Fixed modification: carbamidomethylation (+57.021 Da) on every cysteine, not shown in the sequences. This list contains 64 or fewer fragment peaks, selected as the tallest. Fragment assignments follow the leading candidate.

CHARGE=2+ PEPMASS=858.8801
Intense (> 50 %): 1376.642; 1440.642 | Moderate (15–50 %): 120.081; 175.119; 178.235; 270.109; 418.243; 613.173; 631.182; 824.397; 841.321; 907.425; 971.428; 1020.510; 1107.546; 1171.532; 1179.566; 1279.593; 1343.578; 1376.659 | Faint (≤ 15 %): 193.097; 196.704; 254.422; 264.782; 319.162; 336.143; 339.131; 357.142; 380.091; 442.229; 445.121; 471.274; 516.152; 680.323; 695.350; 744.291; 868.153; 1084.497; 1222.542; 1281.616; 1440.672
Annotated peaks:
175.119,y1 +R
418.243,y4 +GSV
695.350,y6 +NY
824.397,y7 +E
971.428,y8 +M(+15.99)
1084.497,y9 +L
1171.532,y10 +S
1343.578,y12 +GD
1440.642,y13 +P
907.425,y8-CH4SO
1020.510,y9-CH4SO
1107.546,y10-CH4SO
1279.593,y12-CH4SO
1376.642,y13-CH4SO
270.109,internal-PGD
357.142,internal-PGDS
120.081,imm F
Rank 1: (+42.01)-SFPGDSLM(+15.99)ENYGSVR (confidence 99%)
Chemical formula: C73H109N19O27S
Calculated mass: 1715.7461 Da
Share of listed intensity explained: 63%
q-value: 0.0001
Protein's organism: Trichoplusia ni
Observed mass: 1715.746 Da
Stretches of unproven order: S1-F2, G4-D5, N10-Y11, G12-V14

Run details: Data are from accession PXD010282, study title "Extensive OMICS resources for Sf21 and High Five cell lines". Species in the dataset: Spodoptera frugiperda and Trichoplusia ni. The sample: strain: High Five; material: cells; extract: tryptic peptides, high pH reversed-phase prefractionated; method: MaxQuant Andromeda peak list, HCD FTMS. Protease for the digest: trypsin. Note that fragments of known charge are reported as if singly charged.